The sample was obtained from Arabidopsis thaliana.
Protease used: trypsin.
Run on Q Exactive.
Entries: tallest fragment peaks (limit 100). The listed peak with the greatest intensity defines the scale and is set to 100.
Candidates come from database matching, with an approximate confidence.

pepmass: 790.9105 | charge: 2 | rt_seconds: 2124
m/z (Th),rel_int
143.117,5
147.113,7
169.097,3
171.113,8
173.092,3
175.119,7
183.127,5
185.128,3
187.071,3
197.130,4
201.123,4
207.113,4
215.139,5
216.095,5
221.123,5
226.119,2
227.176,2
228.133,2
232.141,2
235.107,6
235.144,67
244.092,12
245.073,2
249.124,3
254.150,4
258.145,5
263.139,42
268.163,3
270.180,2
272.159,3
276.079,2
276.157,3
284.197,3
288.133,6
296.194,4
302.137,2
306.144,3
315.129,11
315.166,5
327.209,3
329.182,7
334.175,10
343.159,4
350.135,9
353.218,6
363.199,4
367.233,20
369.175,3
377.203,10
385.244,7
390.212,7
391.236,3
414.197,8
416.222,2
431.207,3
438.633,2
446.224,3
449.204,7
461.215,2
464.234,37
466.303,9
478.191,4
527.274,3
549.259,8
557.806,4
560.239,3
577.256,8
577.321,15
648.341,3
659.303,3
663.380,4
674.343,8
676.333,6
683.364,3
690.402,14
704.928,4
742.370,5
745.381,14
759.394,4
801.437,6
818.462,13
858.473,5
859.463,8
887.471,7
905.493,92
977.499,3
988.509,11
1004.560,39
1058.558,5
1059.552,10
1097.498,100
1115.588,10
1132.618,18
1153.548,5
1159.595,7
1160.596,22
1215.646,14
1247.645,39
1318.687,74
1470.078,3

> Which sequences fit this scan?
{"VYADQVSQLLSTEK": "almost certain, 99%"}

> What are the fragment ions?
905.493 = y8, 1318.687 = y12, 235.144 = a2, 263.139 = b2, 1004.560 = y9, 1247.645 = y11, 464.234 = y4, 1132.618 = y10, 577.321 = y5, 690.402 = y6, 818.462 = y7, 244.092 = internal DQ, 315.129 = internal ADQ, 334.175 = b3, 377.203 = y3, 1115.588 = y10-NH3, 350.135 = internal YAD, 414.197 = internal ADQV, 577.256 = b5, 449.204 = b4, 329.182 = internal SQL, 147.113 = y1, 235.107 = internal YA, 801.437 = y7-NH3, 676.333 = b6, 258.145 = y2-H2O, 315.166 = internal QVS, 207.113 = internal YA-CO, 201.123 = internal LS, 478.191 = internal YADQ, 343.159 = internal DQV, 557.806 = y10-H2O++, 560.239 = b5-NH3, 276.157 = y2, 187.071 = internal AD, 446.224 = y4-H2O, 659.303 = b6-NH3, 228.133 = internal QV, 227.176 = internal LL
Further peaks fit a co-eluting peptide: AVITVPAYFNDSQR/2 at m/z 790.91, with 171.113 = b2, 175.119 = y1, 284.197 = b3, 385.244 = b4, 390.212 = y3, 1097.498 = y9